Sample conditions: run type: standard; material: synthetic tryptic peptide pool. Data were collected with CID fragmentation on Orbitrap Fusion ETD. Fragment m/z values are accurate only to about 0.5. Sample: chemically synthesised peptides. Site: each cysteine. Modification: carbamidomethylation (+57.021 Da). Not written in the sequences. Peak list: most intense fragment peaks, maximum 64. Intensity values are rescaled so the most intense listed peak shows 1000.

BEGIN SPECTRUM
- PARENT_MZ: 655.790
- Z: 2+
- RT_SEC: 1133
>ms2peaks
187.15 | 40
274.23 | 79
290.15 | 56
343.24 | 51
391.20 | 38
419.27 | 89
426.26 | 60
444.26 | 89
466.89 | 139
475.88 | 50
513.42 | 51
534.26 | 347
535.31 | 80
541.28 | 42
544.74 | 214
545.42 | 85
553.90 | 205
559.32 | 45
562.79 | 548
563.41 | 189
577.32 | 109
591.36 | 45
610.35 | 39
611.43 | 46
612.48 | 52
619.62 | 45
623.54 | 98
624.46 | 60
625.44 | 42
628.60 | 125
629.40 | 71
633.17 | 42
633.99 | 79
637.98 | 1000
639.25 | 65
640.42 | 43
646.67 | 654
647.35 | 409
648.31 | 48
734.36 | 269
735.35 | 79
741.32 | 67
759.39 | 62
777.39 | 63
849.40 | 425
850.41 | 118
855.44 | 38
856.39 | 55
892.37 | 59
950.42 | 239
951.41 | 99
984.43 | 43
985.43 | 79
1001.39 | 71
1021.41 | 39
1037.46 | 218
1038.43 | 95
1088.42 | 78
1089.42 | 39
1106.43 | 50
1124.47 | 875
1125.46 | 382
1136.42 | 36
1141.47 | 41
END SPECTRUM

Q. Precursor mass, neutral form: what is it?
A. The calculation (m/z − 1.00728) × 2 returns 1309.565 Da.

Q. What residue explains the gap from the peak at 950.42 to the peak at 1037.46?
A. The gap comes to 87.04. The residue that fits is serine (S), residue mass 87.03.

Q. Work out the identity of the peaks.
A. 1124.47 [y10], 646.67 [precursor-H2O²⁺], 562.79 [y10²⁺], 849.40 [y7], 1125.46 [y10 13C], 534.26 [y4], 734.36 [y6], 950.42 [y8], 1037.46 [y9], 553.90 [y10-H2O²⁺], 466.89 [y8-H2O²⁺], 850.41 [y7 13C], 577.32 [b6], 951.41 [y8 13C], 1038.43 [y9 13C], 444.26 [b5-H2O], 419.27 [y3], 535.31 [y4 13C], 735.35 [y6 13C], 274.23 [b3], 777.39 [b8], 759.39 [b8-H2O], 892.37 [b9], 290.15 [y2], 612.48 [y11²⁺], 343.24 [b4-H2O], 1106.43 [y10-H2O], 475.88 [y8²⁺], 559.32 [b6-H2O], 187.15 [b2], 1021.41 [b10], 1136.42 [b11]

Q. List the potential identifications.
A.
1. SVSSTDSLDEDR: high

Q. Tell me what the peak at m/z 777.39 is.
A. You are looking at b8 at m/z 777.39, which corresponds to the first 8 residues (SVSSTDSL), charge 1+.

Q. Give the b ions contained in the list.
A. b2, b3, b6, b8, b9, b10 and b11.